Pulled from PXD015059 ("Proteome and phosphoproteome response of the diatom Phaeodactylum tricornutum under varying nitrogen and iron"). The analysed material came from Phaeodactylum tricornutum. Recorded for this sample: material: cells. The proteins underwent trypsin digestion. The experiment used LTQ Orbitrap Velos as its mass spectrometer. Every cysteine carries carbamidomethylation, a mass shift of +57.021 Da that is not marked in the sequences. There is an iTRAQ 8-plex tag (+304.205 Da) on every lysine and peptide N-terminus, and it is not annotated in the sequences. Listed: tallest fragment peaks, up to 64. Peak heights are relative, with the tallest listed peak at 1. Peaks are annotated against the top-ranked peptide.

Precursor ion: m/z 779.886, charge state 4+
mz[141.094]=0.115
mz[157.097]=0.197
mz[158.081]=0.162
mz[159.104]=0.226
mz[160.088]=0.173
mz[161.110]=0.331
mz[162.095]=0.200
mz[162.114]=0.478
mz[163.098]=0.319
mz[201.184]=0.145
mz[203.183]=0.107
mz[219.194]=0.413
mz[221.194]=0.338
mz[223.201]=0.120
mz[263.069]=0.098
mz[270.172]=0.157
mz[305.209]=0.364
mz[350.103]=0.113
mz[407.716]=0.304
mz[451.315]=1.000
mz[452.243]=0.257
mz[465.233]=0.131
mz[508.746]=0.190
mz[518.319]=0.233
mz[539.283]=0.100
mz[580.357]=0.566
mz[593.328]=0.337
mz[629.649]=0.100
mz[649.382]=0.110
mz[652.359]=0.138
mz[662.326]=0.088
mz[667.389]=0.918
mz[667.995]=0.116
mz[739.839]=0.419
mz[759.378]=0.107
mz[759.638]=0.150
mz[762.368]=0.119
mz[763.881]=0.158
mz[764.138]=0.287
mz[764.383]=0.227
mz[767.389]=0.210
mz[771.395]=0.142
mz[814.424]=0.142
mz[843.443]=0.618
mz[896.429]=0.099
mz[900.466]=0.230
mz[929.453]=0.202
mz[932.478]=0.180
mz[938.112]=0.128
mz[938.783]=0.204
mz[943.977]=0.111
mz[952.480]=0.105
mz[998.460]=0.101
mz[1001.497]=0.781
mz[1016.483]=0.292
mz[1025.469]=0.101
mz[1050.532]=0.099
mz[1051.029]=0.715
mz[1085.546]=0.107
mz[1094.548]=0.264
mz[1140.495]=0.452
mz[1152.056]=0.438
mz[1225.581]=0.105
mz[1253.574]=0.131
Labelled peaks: {"y1+ +K": 451.315, "y2+ +E": 580.357, "y3+ +S": 667.389, "y4+ +M[Oxidation]": 814.424, "y4++": 407.716, "y5+ +D": 929.453, "y5++": 465.233, "y6+ +S": 1016.483, "y6++": 508.746, "y11++": 932.478, "b1+ +M[Oxidation]": 452.243, "b2+ +S": 539.283, "b3+ +L": 652.359, "b4+ +D": 767.389, "b5+ +E": 896.429, "b6+ +E": 1025.469, "b7+ +D": 1140.495, "b8+ +I": 1253.574, "b9++ +K": 843.443, "b10++ +N": 900.466, "b11++ +S": 943.977, "b12++ +D": 1001.497, "b13++ +V": 1051.029, "b14++ +S": 1094.548, "b15++ +D": 1152.056, "b16++ +M[Oxidation]": 1225.581, "y3-H2O+": 649.382, "y6-CH4SO+": 952.480, "y6-H2O+": 998.460, "b14-H2O++": 1085.546, "parent-CH4SO++++": 763.881, "int. DM[Oxidation]": 263.069, "int. SDM[Oxidation]": 350.103, "cleaved tag": 305.209, "parent-CH4SO++++ isotope": 764.138, "parent-CH4SO++++ 2nd isotope": 764.383}
Proposed sequence: M[Oxidation]SLDEEDIKNSDVSDM[Oxidation]SEK
Match probability: 99%
PTMs: oxidation on M1 and oxidation on M16
Chemical formula: C107[13C]21H214N31[15N]3O50S2
Share of listed intensity explained: 64%
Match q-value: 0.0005
From protein: Cytochrome b5 heme-binding domain-containing protein (PHATRDRAFT_49495, B7GAT1)
Neutral mass: 3115.515 Da
Stretches of unproven order: none